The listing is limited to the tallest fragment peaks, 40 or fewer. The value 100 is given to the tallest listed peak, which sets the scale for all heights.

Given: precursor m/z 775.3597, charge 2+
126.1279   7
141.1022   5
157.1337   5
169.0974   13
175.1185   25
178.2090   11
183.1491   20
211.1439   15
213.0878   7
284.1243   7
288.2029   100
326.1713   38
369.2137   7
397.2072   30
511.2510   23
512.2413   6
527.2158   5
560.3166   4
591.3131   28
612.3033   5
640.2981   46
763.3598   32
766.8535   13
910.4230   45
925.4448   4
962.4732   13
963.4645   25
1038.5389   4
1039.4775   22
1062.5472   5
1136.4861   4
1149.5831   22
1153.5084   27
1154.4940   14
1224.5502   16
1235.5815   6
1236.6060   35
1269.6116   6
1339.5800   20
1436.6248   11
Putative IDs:
- LPDAVNFWMGDER - 85%
Modified residues: none | Elemental formula: C69H100N18O21S | Theoretical neutral mass: 1548.7031 Da | Precursor mass error: +1.1 ppm | Share of listed intensity explained: 30% | Cleavages seen: 5 of 12 | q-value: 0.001 | Precursor neutral mass: 1548.705 Da | Residues whose order the peaks leave open: V5-E12
Fragment annotation:
b3: 326.17
b4: 397.21
y9: 1153.51
y1: 175.12
a2: 183.15
y11: 1339.58
y10: 1224.55
b2: 211.14
y12: 1436.62
PDA internal: 284.12
a4: 369.21
y9-17: 1136.49

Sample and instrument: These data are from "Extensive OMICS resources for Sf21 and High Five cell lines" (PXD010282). Species listed for the study: Spodoptera frugiperda and Trichoplusia ni. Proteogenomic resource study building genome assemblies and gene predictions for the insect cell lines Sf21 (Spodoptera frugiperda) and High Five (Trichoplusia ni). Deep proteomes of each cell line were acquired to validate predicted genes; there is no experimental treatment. Experimental condition: strain: High Five; material: cells; extract: tryptic peptides, high pH reversed-phase prefractionated; method: MaxQuant Andromeda peak list, HCD FTMS. Digestion of the proteins employed trypsin. Fragments with a clear isotope pattern were recalculated as singly charged ions.